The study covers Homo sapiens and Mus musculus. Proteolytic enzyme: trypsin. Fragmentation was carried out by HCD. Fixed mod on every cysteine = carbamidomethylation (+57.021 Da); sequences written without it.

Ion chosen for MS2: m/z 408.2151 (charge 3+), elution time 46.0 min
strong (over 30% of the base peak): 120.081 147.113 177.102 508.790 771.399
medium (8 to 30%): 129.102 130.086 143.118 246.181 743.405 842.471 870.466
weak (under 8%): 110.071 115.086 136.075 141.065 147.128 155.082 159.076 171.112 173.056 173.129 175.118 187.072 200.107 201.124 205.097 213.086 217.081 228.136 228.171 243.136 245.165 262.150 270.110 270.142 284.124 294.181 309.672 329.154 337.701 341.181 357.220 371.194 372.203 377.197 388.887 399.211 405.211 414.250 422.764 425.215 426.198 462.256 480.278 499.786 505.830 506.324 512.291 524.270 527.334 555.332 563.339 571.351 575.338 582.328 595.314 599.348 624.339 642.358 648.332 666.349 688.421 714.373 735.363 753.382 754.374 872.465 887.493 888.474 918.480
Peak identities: {"y1": 147.11, "y2": 294.18, "y4": 524.27, "y5": 595.31, "y6": 666.35, "y7": 753.38, "y7(2+)": 377.20, "b2": 171.11, "b3": 228.14, "y1-H2O": 129.10, "y1-NH3": 130.09, "y3-H2O": 405.21, "y6-H2O": 648.33, "y7-H2O": 735.36, "y8-NH3(2+)": 425.22, "a2": 143.12, "F immonium": 120.08}
Interpretation: GLGEISAATEFK
Probability correct: 99%
Molecular formula: C54H87N13O19
Calculated mass: 1221.6241 Da
Precursor mass error: -0.5 ppm
Matched intensity: 39%
Measured neutral mass: 1221.623 Da